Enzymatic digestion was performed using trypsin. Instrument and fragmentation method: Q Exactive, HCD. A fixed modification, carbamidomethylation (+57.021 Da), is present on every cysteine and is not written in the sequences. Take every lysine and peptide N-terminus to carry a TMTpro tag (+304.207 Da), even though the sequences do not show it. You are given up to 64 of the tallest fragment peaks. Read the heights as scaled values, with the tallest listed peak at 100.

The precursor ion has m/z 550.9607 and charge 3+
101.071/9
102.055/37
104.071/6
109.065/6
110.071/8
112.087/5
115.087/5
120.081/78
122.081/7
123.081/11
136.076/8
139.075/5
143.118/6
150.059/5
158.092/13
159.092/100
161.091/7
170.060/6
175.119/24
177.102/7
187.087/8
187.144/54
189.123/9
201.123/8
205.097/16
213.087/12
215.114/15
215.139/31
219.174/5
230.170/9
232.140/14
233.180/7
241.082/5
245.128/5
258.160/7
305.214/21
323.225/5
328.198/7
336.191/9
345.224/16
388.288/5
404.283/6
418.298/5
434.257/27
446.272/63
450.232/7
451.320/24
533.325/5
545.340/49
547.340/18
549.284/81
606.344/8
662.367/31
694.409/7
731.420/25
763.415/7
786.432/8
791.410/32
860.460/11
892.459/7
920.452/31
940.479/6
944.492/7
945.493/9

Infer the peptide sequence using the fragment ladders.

Precursor neutral mass is 1649.860 Da (m/z 550.9607, charge state 3+).

y series | from C-terminus | start H2O + H+ (19.018):
y1 175.119: +156.101 = R
y2 232.140: +57.021 = G
y3 345.224: +113.084 = L/I
y4 446.272: +101.048 = T
y5 545.340: +99.068 = V
y6 731.420: +186.080 = W
y7 860.460: +129.040 = E
Between the last y ion and the whole peptide (MH+): 790.41 = a gap, left open

Reading the b ions from the N-terminus, with a proton (1.007) as the start:
b1 434.257: +433.250 = E with the terminal +304.21
b2 549.284: +115.027 = D
b3 662.367: +113.083 = L/I
b4 791.410: +129.043 = E
b5 920.452: +129.042 = E

The sequence assigned to this spectrum is EDLEEWVTIGR, and its computed mass is 1649.859 Da. Telling L from I takes more than these masses.

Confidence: very strong, 99%
Identified fragments: 102.055 is immonium E, 112.087 is immonium R-NH3, 158.092 is y1-NH3, 159.092 is immonium W, 175.119 is y1, 187.144 is internal TI-CO, 201.123 is internal VT, 215.114 is y2-NH3, 215.139 is internal TI, 232.140 is y2, 305.214 is whole tag, 328.198 is y3-NH3, 345.224 is y3, 434.257 is b1, 446.272 is y4, 545.340 is y5, 549.284 is b2, 662.367 is b3, 731.420 is y6, 763.415 is a4, 791.410 is b4, 860.460 is y7, 892.459 is a5, 920.452 is b5